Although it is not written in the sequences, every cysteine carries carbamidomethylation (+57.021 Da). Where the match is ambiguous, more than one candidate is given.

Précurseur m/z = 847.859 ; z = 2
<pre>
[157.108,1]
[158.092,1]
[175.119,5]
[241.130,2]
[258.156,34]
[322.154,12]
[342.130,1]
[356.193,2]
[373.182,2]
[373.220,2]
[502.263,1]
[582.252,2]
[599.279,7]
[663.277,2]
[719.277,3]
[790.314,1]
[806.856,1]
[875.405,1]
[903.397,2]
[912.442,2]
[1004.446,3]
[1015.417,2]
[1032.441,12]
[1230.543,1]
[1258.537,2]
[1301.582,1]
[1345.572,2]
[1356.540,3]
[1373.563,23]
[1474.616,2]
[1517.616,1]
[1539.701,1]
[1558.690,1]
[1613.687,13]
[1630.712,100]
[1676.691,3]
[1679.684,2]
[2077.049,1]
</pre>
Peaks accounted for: y1 +R = 175.119 | y2 +M[+15.9949] = 322.154 | y5 +PED = 663.277 | b6 = 719.277 | b7 +A = 790.314 | b8 +L = 903.397 | b9 +E = 1032.441 | b11 +PE = 1258.537 | b12 +D = 1373.563 | y1-H2O = 157.108 | y1-NH3 = 158.092 | y3-CH4SO = 373.182 | y5-CH4SO = 599.279 | y8-CH4SO = 912.442 | y13-CH4SO = 1474.616 | b9-NH3 = 1015.417 | b12-NH3 = 1356.540 | a2 = 258.156 | a8 = 875.405 | a9 = 1004.446 | a11 = 1230.543 | a12 = 1345.572 | int PED = 342.130
Ranked matches:
* RECGSEALEPEDM[+15.9949]R 99%
Elemental formula: C65H107N21O28S2
Theoretical neutral mass: 1693.7036 Da
Matched intensity: 48%
Backbone bonds with an ion: 7 of 13
Precursor neutral mass: 1693.703 Da
Stretches of unproven order: R1-E6, P10-E11

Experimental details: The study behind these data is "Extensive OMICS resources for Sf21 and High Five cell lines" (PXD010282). Species listed for the study: Spodoptera frugiperda and Trichoplusia ni. Digest: trypsin. Multiply charged fragments may be listed at their singly charged m/z, since the data were charge-deconvoluted.